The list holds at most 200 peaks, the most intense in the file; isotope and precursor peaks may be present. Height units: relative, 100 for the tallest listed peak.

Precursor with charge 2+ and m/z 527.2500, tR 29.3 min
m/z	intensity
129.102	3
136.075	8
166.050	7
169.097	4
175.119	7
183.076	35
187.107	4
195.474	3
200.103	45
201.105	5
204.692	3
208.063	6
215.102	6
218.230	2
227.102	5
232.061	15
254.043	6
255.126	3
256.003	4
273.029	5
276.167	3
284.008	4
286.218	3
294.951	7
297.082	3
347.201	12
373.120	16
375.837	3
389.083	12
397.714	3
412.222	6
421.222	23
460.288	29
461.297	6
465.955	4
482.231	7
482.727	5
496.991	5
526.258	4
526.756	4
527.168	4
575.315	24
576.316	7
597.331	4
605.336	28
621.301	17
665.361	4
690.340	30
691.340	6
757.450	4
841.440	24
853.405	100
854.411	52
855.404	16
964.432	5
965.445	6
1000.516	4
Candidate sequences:
* AQYDDIATR selected as M+1 90%
Modifications: none
Molecular formula: C44H69N13O17
Calculated monoisotopic mass: 1051.4934 Da
Precursor neutral mass: 1052.485 Da (M+1 peak)
Ion assignments: Y immonium (136.075), y1 (175.119), b2-17 (183.076), b2 (200.103), b2 isotope (201.105), y2 (276.167), y3 (347.201), y4 (460.288), y8-18^2 (482.231), y8-17^2 (482.727), precursor^2 (526.756), y5 (575.315), y5 isotope (576.316), y6 (690.340), y6 isotope (691.340), y7 (853.405), y7 isotope (854.411), y8-17 (964.432)

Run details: The sample was sourced from Homo sapiens. The digesting enzyme was trypsin. MS2 fragmentation method: HCD.